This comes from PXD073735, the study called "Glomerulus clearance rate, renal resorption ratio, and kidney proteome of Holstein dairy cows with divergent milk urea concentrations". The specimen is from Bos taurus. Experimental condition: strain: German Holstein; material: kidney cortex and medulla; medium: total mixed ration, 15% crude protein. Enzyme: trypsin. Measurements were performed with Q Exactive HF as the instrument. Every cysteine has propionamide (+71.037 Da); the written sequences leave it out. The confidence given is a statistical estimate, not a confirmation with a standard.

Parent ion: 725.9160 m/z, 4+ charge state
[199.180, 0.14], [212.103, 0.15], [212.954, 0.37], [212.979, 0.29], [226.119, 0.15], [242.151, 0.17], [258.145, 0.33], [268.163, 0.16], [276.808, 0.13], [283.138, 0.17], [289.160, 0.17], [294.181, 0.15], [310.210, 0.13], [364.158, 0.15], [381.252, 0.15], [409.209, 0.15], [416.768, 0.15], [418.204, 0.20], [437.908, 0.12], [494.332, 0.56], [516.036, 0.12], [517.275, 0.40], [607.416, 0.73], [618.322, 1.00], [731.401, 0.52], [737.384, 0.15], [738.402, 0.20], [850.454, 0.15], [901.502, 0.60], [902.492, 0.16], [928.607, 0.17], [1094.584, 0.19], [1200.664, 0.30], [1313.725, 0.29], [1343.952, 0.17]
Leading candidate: APVIIIPQSSVSPNAIIADLGLITVENR (confidence 90%)
Mods: none | Precursor mass error: -1.2 ppm | Intensity explained: 62% | Bonds covered: 12 of 27
Peak labels:
- y2, 289.16
- y3, 418.20
- y4, 517.28
- y5, 618.32
- y6, 731.40
- y8, 901.50
- y11, 1200.66
- y12, 1313.73
- b3, 268.16
- b4, 381.25
- b5, 494.33
- b6, 607.42
- int PN, 212.10
- int PQ, 226.12
- int PNA, 283.14
- int PVI, 310.21